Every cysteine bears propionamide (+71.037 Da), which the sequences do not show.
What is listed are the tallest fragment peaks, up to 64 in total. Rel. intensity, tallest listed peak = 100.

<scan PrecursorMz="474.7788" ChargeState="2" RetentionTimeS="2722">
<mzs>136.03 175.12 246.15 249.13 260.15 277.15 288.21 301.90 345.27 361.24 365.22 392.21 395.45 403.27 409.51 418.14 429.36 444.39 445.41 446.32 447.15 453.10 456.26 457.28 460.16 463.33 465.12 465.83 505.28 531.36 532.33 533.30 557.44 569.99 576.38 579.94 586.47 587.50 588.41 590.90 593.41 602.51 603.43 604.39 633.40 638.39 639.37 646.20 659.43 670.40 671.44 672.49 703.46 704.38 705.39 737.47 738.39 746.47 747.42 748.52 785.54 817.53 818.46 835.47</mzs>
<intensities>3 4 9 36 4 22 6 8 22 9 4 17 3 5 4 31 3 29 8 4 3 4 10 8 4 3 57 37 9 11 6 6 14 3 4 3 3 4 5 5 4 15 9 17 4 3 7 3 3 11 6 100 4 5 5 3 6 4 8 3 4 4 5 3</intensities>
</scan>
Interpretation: YLDLVVAR
Estimated probability: 0.99
PTMs: none; Chemical formula: C44H73N11O12; Matched intensity: 51%; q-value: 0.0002; Observed mass: 947.543 Da
Ion assignments: 175.12 = y1 | 246.15 = y2 | 345.27 = y3 | 444.39 = y4 | 557.44 = y5 | 672.49 = y6 | 785.54 = y7 | 277.15 = b2 | 392.21 = b3 | 505.28 = b4 | 604.39 = b5 | 703.46 = b6 | 249.13 = a2 | 576.38 = a5 | 746.47 = a7 | 465.83 = precursor-18^2+ | 445.41 = y4 isotope

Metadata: Sample conditions: run type: fraction series; organism: Methanosaeta and Candidatus Velamenicoccus archaeovorus (enrichment culture); material: cells; medium: methanogenic medium with limonene as carbon source; extract: 10 000 S pellet (10kS cells); fraction: gel slice 04. The digestion used trypsin. MS instrument: LTQ Orbitrap Velos | fragmentation: CID. Fragment masses are of low resolution, good to about 0.5 m/z.